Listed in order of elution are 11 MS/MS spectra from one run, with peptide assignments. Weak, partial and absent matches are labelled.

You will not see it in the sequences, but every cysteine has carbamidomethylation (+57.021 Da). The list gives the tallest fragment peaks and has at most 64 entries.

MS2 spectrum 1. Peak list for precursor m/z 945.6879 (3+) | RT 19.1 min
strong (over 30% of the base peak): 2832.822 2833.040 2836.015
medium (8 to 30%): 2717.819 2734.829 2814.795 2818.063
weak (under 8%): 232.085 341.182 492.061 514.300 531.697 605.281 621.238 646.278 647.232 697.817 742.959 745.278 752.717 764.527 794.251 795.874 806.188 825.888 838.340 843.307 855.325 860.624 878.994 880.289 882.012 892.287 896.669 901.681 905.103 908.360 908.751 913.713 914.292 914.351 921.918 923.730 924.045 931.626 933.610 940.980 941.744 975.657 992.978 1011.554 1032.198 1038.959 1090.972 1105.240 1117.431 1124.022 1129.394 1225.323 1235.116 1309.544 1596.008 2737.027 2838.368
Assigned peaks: y22+++ 878.994
Proposed peptides:
* EAAAESDRELNEDDS(+79.97)TDCDDDVQR (very low)
* EAAAES(+79.97)DRELNEDDSTDCDDDVQR (very low)
* EAAAESDRELNEDDST(+79.97)DCDDDVQR (very low)
These differ only in where the modification sits.

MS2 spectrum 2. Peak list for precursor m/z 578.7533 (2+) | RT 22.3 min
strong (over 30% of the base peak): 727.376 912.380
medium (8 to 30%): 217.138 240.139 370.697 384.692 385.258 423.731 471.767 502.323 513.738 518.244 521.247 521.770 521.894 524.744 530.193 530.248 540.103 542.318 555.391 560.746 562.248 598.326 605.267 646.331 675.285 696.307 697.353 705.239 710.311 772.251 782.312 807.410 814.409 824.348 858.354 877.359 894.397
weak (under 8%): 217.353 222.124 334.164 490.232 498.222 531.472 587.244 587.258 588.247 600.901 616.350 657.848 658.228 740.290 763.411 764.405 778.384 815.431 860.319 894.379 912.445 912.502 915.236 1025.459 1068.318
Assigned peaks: y3 385.258 | y6 696.307 | y8 912.380 | y9 1025.459 | b6 605.267 | b7 772.251 | y6-H3PO4 598.326 | y7-H3PO4 727.376 | y8-H3PO4 814.409 | y8-H2O 894.379 | b6-H2O 587.244 | a2 217.138
Proposed peptides:
* MISEGSS(+79.97)PIR (medium)
* MISEGS(+79.97)SPIR (very low)
These differ only in where the modification sits.

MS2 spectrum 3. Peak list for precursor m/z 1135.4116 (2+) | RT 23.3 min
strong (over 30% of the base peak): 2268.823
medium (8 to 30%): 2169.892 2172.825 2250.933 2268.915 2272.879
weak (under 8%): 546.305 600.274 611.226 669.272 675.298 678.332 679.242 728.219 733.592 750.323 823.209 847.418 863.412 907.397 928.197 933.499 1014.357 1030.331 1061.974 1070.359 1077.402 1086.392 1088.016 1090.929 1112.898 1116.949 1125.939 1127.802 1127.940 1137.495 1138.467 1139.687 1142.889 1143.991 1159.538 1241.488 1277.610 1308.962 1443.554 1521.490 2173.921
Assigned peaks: y7 750.323 | y8 863.412 | b9 1030.331 | y6-H2O 675.298
Proposed peptides:
* DSELSDTDS(+79.97)GCCLGQSESDK (very low)
* DSELS(+79.97)DTDSGCCLGQSESDK (very low)
* DSELSDT(+79.97)DSGCCLGQSESDK (very low)
* DS(+79.97)ELSDTDSGCCLGQSESDK (very low)
These differ only in where the modification sits.

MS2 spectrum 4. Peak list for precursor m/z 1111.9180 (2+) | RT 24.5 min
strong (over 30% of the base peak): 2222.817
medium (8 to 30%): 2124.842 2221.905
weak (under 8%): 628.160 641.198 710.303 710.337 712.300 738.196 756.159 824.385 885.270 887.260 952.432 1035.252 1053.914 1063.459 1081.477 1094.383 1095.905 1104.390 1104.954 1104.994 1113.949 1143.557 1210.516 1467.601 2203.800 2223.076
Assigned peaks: y6 710.303 | y8 952.432 | y9 1081.477 | y10 1210.516 | y12 1467.601 | b5 628.160 | y9-H2O 1063.459 | b6-H2O 738.196 | prec 2222.817
Proposed peptides:
* ES(+79.97)ESDQEQEEEIDMTSEK (low)
* ESES(+79.97)DQEQEEEIDMTSEK (low)
These differ only in where the modification sits.

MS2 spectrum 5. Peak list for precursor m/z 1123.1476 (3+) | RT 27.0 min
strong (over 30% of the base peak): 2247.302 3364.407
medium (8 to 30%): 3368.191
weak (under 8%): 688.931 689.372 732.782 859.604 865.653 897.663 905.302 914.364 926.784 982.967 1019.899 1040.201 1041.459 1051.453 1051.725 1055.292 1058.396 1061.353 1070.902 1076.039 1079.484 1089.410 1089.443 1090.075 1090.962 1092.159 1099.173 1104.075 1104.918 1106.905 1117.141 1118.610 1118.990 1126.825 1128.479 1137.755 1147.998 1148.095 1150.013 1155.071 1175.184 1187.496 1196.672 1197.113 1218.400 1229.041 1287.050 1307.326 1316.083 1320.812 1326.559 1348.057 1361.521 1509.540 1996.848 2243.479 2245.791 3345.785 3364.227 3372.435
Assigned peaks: y19 1996.848 | y21++ 1090.962 | b10 1187.496 | b21++ 1150.013 | b23++ 1229.041 | prec-H2O+++ 1117.141
Proposed peptides:
* REESPMDVDQPSPSAQDTQSIASDGT(+79.97)PQGEK (low)
* REESPMDVDQPSPSAQDTQSIAS(+79.97)DGTPQGEK (very low)
These differ only in where the modification sits.

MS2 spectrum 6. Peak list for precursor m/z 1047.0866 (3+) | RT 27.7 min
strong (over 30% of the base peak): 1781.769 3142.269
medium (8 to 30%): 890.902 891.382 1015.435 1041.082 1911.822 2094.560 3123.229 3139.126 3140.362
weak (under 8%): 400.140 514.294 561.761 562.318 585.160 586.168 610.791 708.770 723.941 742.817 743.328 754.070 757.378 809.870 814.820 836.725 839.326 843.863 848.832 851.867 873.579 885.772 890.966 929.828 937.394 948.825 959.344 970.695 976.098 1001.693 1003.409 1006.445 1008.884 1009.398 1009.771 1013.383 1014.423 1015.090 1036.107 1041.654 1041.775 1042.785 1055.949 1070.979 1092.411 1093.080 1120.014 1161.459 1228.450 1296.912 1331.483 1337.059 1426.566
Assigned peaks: y5 562.318 | y10++ 610.791 | y12++ 742.817 | y15++ 890.902 | y16 1911.822 | y19++ 1120.014 | b5 585.160 | b11 1228.450 | prec-H3PO4+++ 1014.423 | prec-H2O+++ 1041.082
Proposed peptides:
* NTS(+79.97)SDNSDVEVMPAQS(+79.97)PREDEESSIQK (very low)
* NTSS(+79.97)DNSDVEVMPAQS(+79.97)PREDEESSIQK (very low)
* NT(+79.97)SSDNSDVEVMPAQS(+79.97)PREDEESSIQK (very low)
These differ only in where the modification sits.

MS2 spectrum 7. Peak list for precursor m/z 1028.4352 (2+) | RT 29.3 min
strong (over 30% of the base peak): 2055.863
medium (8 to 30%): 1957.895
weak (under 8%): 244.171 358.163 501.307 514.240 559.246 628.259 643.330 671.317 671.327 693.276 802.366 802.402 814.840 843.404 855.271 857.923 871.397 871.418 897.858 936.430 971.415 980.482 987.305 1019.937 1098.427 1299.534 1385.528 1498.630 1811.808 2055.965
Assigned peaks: y4 501.307 | y7 802.402 | y9 1098.427 | y12 1385.528 | y12++ 693.276 | y13 1498.630 | y16 1811.808 | b3 358.163 | b6 671.327 | y8-H3PO4 871.418 | b16-H2O++ 897.858 | a6 643.330 | prec-NH3++ 1019.937 | prec 2055.863
Proposed peptides:
* DELAELSEAES(+79.97)EGDEKPK (fairly high)
* DELAELS(+79.97)EAESEGDEKPK (very low)
These differ only in where the modification sits.
Modifications: phosphorylation on S11 | Explained intensity: 71% | Cleavages seen: 7 of 17

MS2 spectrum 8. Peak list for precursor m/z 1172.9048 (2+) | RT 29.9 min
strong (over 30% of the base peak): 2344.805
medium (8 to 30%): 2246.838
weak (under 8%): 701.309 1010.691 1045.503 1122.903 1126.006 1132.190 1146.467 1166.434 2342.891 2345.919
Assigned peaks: y5 701.309 | prec 2344.805
Proposed peptides:
* TNREDCFES(+79.97)ES(+79.97)EDEFYK (very low)
* T(+79.97)NREDCFES(+79.97)ESEDEFYK (very low)
* T(+79.97)NREDCFESES(+79.97)EDEFYK (very low)
* TNREDCFES(+79.97)ESEDEFY(+79.97)K (very low)
These differ only in where the modification sits.

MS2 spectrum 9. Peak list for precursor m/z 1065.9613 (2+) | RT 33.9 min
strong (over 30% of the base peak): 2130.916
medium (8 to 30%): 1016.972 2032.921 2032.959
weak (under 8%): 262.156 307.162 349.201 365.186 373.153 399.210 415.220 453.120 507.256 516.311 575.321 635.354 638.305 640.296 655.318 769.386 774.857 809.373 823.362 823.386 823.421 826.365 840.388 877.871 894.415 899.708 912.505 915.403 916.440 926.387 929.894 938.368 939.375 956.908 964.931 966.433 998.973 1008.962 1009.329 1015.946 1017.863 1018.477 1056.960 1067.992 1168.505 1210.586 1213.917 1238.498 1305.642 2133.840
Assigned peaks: y2 262.156 | y5 507.256 | y6 638.305 | y8 823.362 | y9 894.415 | y18++ 964.931 | b8 938.368 | b4-H2O 399.210 | b8-H3PO4 840.388 | b12-H3PO4 1210.586 | prec-H3PO4++ 1016.972 | prec-H2O++ 1056.960
Proposed peptides:
* AMTLS(+79.97)PQEEVAAGQMASSSR (fairly high)
* AMT(+79.97)LSPQEEVAAGQMASSSR (very low)
These differ only in where the modification sits.
Modifications: phosphorylation on S5 | Explained intensity: 14% | Cleavages seen: 7 of 19

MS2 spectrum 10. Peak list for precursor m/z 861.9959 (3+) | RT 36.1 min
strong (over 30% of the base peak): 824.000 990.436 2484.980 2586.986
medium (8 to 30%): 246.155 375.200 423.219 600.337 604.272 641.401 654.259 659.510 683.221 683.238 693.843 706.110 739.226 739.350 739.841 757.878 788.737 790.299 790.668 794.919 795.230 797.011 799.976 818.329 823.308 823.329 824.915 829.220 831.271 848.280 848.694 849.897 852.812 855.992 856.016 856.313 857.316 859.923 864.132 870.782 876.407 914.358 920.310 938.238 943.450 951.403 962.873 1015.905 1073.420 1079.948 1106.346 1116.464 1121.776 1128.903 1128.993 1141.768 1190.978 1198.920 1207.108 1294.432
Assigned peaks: y2 246.155 | y3 375.200 | y8 990.436 | y16++ 1015.905 | b6 683.221 | prec-H2O+++ 855.992 | prec-NH3+++ 856.313
Proposed peptides:
* ES(+79.97)LGSEEES(+79.97)GKDWDELEEEAR (low)
* ESLGS(+79.97)EEES(+79.97)GKDWDELEEEAR (very low)
* ES(+79.97)LGS(+79.97)EEESGKDWDELEEEAR (very low)
These differ only in where the modification sits.

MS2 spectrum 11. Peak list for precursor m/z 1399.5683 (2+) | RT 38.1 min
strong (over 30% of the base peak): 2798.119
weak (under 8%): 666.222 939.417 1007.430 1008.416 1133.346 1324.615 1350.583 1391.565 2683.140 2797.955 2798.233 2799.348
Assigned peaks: y7 939.417 | b5 666.222 | b8 1007.430 | prec-H3PO4++ 1350.583 | prec 2798.119
Proposed peptides:
* EYEEDDILASDDPSS(+79.97)IEQYENTR (very low)
* EYEEDDILASDDPS(+79.97)SIEQYENTR (very low)
* EYEEDDILAS(+79.97)DDPSSIEQYENTR (very low)
These differ only in where the modification sits.

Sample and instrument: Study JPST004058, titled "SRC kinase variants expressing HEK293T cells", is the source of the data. This one is from Homo sapiens. Conditions of this sample: strain: HEK293T; material: cell lysate; extract: TiO2 phosphopeptide enrichment; genotype: GFP only (control). The peptides come from proteins digested with trypsin.